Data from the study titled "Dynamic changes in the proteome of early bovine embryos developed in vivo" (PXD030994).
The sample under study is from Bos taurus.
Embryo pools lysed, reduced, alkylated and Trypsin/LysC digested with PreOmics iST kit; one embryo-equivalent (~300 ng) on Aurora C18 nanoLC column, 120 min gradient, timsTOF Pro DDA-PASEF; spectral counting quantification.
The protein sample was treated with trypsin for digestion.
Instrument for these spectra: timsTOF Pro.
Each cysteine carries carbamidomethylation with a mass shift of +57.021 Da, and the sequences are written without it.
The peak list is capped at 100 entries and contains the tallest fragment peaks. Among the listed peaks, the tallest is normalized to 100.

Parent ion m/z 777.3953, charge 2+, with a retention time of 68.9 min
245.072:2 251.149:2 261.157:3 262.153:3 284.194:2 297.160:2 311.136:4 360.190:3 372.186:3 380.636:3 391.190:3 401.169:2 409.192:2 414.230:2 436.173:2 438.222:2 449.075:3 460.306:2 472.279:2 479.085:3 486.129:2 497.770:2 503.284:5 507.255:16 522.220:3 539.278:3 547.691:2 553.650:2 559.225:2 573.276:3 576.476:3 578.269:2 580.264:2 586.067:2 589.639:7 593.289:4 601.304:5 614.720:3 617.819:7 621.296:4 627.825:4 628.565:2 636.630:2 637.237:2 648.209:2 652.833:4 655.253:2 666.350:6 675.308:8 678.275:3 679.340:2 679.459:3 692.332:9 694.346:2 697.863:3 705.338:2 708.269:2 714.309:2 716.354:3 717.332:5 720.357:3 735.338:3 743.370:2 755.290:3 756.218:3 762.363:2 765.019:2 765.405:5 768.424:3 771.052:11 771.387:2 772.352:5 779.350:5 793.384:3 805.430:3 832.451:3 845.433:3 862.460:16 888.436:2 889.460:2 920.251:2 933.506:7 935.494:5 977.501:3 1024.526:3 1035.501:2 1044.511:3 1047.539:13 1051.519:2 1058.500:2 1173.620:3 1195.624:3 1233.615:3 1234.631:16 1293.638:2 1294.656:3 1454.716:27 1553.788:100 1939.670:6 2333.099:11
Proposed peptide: VPYFNAPVYLENK (near certain, 99%)
Mods: none | Elemental formula: C75H108N16O20 | Error: -10.6 ppm | Bonds covered: 10 of 12 | Order taken from the database: L10-E11, N12-K13
Peak labels:
m/z 261.157: y(2) +NK
m/z 503.284: y(4) +LE
m/z 666.350: y(5) +Y
m/z 765.405: y(6) +V
m/z 862.460: y(7) +P
m/z 933.506: y(8) +A
m/z 1047.539: y(9) +N
m/z 679.340: y(11)++ +YF
m/z 1454.716: y(12) +P
m/z 360.190: b(3) +VPY
m/z 507.255: b(4) +F
m/z 621.296: b(5) +N
m/z 692.332: b(6) +A
m/z 1051.519: b(9) +PVY
m/z 1293.638: b(11) +LE
m/z 372.186: y(3)-H2O
m/z 845.433: y(7)-NH3
m/z 675.308: b(6)-NH3
m/z 771.387: b(7)-H2O
m/z 772.352: b(7)-NH3
m/z 1553.788: precursor
m/z 716.354: internal PVYLEN